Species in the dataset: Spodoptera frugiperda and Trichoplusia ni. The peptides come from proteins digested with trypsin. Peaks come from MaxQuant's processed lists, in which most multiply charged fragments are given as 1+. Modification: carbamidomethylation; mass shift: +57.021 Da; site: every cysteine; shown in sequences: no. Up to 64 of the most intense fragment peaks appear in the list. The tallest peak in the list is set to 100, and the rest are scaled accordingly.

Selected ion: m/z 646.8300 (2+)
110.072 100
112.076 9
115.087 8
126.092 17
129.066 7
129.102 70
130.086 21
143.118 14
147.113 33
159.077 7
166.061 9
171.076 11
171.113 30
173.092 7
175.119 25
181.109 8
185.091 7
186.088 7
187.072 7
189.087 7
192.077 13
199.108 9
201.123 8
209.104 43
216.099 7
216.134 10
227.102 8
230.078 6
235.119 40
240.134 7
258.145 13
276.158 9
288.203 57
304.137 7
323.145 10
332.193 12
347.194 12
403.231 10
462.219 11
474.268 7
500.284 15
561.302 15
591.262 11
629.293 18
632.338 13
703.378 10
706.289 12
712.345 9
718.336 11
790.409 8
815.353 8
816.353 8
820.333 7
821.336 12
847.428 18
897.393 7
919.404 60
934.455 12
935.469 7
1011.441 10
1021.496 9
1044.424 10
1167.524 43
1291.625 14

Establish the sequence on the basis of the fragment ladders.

Since the precursor at m/z 646.8300 has charge 2+, its neutral mass is 1291.645 Da.

Start at 19.018 (water plus a proton) and follow the y series from the C-terminus:
y1 147.113: +128.095 = K
y? 332.193: +185.080 = possibly A + N, or G + Q
y? 403.231: +71.038 = A
y? 474.268: +71.037 = A
y? 561.302: +87.034 = S
y? 632.338: +71.036 = A
y? 703.378: +71.040 = A
y? 790.409: +87.031 = S
y? 847.428: +57.019 = G
y? 934.455: +87.027 = S
y? 1021.496: +87.041 = S
Mass difference, last y ion to MH+: 271.16 = a gap, not read here

Putting the steps together: <gap 271.16>SSGSAASAA<gap 185.080>K. This is not a full sequence.

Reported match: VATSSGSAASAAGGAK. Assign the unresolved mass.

VAT weighs 271.153, for the gap of 271.16.
GGA weighs 185.080, for the gap of 185.080.
The peptide's calculated mass is 1291.637 Da.

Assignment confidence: fairly confident
Peak labels:
- 129.102: y1-H2O
- 130.086: y1-NH3
- 143.118: a2
- 147.113: y1
- 171.113: b2
- 186.088: internal-AGG
- 201.123: y2-NH3
- 216.099: internal-GSA
- 258.145: y3-NH3
- 332.193: y4
- 403.231: y5
- 474.268: y6
- 561.302: y7
- 632.338: y8
- 703.378: y9
- 790.409: y10
- 847.428: y11
- 934.455: y12
- 1021.496: y13